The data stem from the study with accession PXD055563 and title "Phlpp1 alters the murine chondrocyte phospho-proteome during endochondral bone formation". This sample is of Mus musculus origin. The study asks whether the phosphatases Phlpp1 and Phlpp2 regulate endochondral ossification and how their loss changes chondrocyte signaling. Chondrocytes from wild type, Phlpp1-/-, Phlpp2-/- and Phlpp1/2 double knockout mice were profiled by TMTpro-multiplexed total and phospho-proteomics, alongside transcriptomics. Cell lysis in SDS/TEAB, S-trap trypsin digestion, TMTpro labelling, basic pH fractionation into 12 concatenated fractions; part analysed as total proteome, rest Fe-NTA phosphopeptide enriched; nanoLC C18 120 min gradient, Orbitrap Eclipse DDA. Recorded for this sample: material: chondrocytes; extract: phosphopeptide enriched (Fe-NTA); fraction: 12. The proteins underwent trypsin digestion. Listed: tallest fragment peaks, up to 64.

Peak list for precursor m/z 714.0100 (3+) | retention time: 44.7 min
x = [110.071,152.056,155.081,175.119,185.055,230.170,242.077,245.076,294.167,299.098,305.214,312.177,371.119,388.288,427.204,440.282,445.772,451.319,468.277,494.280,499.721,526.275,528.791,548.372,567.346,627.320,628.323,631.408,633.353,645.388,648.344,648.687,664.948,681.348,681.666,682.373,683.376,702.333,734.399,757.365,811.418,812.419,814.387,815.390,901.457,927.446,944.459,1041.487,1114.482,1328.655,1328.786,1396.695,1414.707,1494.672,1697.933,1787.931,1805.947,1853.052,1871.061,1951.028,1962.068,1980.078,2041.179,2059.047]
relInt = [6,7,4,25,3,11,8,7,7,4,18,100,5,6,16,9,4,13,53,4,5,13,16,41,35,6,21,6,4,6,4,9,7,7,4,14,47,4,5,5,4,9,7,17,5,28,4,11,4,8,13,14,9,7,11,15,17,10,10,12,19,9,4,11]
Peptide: [+304.2071]-QEATPRS[+79.9663]PC[+57.0215]T[+79.9663]PK[+304.2071]
How sure: fairly high
Mods: a TMTpro tag on the N-terminus, phosphorylation on S7, carbamidomethylation on C9, phosphorylation on T10 and a TMTpro tag on K12 | Precursor mass error: -0.0 ppm | Backbone bonds with an ion: 5 of 11 | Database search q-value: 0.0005 | Protein: Microtubule-associated protein 1A (Map1a, Q9QYR6) | Protein positions: 1153-1164 | Neutral mass: 2139.008 Da
Labelled peaks:
- tag ion, 305.214
- y1, 451.319
- b6^2, 494.280
- b7-H3PO4^2, 528.791
- y2, 548.372
- y3-H3PO4, 631.408
- b3, 633.353
- p-H3PO4^3, 681.348
- b4, 734.399
- b10-H3PO4, 1494.672